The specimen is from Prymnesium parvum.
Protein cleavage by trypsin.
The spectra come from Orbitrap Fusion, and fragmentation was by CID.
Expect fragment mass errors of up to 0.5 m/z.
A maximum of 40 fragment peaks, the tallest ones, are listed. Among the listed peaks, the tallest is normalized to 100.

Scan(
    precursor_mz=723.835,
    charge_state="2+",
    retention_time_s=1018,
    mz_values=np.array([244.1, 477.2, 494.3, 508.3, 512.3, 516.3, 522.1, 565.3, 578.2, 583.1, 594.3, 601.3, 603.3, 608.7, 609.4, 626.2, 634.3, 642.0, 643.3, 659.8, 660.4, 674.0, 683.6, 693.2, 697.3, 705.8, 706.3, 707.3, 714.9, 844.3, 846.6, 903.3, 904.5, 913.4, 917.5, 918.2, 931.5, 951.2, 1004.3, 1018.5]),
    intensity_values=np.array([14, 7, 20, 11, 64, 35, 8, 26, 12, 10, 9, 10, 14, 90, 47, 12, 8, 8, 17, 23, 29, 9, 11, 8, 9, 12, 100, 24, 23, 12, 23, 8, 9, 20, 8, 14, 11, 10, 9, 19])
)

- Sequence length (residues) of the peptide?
  14 residues.

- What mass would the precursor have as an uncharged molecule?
  1445.655 Da, i.e. (m/z − 1.00728) × 2.

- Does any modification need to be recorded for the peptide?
  No modifications to list.

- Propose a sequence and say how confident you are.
  * ETPTTAQDSPANSK, 0.99

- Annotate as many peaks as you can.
  512.3 b5-18 | 516.3 y5 | 601.3 b6 | 603.3 y6 | 608.7 y12^2 | 714.9 p-18^2 | 844.3 b8 | 913.4 b9-18 | 917.5 y9 | 931.5 b9 | 1018.5 y10

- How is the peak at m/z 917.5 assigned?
  The peak at m/z 917.5 is assigned to y9, which represents the last 9 residues (AQDSPANSK), charge 1+.